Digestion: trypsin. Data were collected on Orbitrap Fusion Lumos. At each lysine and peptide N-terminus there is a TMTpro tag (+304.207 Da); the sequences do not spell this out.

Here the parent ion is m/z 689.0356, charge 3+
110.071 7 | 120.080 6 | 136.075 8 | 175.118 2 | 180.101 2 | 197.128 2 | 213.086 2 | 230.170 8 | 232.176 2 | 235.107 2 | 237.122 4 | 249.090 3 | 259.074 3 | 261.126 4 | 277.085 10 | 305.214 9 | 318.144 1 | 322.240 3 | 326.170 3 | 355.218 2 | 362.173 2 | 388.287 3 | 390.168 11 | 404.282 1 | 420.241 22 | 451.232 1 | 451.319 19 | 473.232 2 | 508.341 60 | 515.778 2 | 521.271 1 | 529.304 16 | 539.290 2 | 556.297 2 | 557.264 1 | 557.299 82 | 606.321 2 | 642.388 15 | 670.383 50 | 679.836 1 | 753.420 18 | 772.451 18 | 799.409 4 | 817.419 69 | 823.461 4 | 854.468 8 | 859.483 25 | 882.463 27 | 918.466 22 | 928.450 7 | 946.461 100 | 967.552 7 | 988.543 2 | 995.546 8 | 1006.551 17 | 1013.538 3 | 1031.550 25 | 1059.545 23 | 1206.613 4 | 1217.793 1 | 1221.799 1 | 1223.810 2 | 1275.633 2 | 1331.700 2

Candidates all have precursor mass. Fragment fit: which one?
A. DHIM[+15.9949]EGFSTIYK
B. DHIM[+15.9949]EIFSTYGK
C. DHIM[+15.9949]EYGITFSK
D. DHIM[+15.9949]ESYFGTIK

B; DHIM[+15.9949]EIFSTYGK. Compare the matched b and y ions: 6 for A, 12 for B, 6 for C and 6 for D.

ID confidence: firm
Peak annotations: y1 451.319 | y2 508.341 | y4 772.451 | y5 859.483 | y6 1006.551 | b1 420.241 | b2 557.299 | b3 670.383 | b4 817.419 | b5 946.461 | b6 1059.545 | b7 1206.613 | y6-H2O 988.543 | b2-H2O 539.290 | b4-CH4SO 753.420 | b4-H2O 799.409 | b5-CH4SO 882.463 | b5-H2O 928.450 | b6-CH4SO 995.546 | b6-H2O++ 521.271 | b8-H2O 1275.633 | a2 529.304 | a3 642.388 | a5 918.466 | a6 1031.550 | internal-FS 235.107 | internal-M[+15.9949]E-CO 249.090 | internal-M[+15.9949]E-H2O 259.074 | internal-IM[+15.9949] 261.126 | internal-M[+15.9949]E 277.085 | internal-IM[+15.9949]E 390.168 | immonium H 110.071 | immonium F 120.080 | immonium Y 136.075 | intact tag 305.214